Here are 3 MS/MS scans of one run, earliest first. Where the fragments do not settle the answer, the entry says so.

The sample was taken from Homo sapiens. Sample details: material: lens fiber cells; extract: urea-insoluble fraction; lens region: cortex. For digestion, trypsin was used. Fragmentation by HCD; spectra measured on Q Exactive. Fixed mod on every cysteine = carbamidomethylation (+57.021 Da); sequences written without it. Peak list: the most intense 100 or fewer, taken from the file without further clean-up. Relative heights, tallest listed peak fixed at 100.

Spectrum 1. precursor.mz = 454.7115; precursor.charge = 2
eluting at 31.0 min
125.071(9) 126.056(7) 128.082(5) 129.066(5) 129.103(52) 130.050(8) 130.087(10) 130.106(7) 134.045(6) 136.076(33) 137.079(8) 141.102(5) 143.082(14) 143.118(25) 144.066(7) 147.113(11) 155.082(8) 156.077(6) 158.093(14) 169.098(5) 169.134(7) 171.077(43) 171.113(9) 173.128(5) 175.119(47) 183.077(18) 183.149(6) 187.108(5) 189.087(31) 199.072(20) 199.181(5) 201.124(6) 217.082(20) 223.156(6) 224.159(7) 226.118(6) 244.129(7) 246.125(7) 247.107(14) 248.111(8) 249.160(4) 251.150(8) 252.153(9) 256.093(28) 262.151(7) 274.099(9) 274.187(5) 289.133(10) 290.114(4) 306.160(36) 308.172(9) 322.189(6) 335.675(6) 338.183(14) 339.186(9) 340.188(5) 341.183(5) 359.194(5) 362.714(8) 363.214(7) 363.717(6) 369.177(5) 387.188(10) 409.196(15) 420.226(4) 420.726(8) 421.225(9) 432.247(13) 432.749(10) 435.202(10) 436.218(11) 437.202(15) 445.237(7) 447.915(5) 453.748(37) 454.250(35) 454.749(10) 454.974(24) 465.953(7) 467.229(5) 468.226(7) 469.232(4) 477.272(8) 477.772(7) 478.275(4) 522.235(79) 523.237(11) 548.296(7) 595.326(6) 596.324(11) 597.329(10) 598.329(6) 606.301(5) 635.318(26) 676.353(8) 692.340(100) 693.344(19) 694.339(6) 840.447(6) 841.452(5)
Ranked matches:
- DTGLSEMR	0.99
Ions assigned: y6 692.340, y4 522.235, y1 175.119, y2 306.160, a2 189.087, b3-H2O 256.093, y5 635.318, internal GL-CO 143.118, b2 217.082, b2-H2O 199.072, y6 13C 693.344, y1-NH3 158.093, y4 13C 523.237, y3 435.202, y2-NH3 289.133, b4 387.188, internal GL 171.113, internal LS 201.124, internal LS-CO 173.128, b4-H2O 369.177, a4 359.194

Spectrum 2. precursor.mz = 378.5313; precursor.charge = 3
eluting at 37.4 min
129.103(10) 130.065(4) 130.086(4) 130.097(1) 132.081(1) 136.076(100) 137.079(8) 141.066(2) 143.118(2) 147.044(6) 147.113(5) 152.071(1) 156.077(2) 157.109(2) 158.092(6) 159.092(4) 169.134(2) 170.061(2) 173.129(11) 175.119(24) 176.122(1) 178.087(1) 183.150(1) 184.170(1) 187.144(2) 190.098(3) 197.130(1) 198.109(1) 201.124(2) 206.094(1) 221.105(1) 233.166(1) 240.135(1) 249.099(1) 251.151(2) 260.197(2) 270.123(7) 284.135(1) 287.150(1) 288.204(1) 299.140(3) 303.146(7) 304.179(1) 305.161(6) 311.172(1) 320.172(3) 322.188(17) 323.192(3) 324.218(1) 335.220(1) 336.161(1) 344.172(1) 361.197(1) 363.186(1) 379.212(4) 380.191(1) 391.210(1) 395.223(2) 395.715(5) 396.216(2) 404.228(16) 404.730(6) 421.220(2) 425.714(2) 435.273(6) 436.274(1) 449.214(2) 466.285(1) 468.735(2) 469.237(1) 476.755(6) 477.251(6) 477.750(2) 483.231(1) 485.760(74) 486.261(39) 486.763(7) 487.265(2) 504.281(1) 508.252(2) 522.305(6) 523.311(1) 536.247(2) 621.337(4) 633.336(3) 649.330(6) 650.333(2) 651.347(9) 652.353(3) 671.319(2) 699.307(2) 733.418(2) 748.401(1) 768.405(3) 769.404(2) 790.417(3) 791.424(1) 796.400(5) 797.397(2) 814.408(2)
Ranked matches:
- YRQ[Deamidated]SYIFR	0.99
Ions assigned: Imm-Y 136.076, y7²⁺ 485.760, y7²⁺ 13C 486.261, y1 175.119, y2 322.188, Imm-Y 13C 137.079, b2-NH3 303.146, y7²⁺ 13C2 486.763, y7-NH3²⁺ 477.251, y1-NH3 158.092, y7-H2O²⁺ 476.755, y2-NH3 305.161, y3 435.273, y6-H2O 796.400, b2 320.172, y2 13C 323.192, b5 699.307, b4 536.247, y7-NH3²⁺ 13C 477.750, a5 671.319, a3 421.220, y7²⁺ 13C3 487.265, y6 814.408, a4 508.252, b3 449.214, y6-H2O 13C 797.397, y1-H2O 157.109, y1 13C 176.122, y3 13C 436.274, y2-H2O 304.179

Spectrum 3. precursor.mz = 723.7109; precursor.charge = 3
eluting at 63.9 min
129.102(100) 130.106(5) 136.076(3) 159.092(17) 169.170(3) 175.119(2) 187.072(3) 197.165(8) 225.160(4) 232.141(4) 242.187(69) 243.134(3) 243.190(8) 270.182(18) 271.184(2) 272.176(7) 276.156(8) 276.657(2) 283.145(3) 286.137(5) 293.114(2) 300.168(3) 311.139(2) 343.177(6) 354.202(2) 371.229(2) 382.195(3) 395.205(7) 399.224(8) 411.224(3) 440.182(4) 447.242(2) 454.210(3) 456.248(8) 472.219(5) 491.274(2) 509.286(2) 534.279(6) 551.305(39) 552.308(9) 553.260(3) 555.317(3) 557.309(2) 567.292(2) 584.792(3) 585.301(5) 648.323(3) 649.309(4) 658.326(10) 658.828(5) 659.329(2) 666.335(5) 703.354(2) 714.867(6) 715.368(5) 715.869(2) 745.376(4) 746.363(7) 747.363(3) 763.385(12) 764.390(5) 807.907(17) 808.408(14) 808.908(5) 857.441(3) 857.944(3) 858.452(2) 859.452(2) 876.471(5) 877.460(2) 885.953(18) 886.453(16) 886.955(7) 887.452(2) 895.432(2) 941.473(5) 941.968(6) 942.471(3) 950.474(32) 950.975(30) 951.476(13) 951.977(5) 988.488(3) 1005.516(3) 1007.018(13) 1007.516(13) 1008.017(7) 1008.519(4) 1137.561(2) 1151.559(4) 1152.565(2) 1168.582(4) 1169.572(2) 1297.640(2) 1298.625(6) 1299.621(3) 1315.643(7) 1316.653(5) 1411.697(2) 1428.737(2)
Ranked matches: no confident match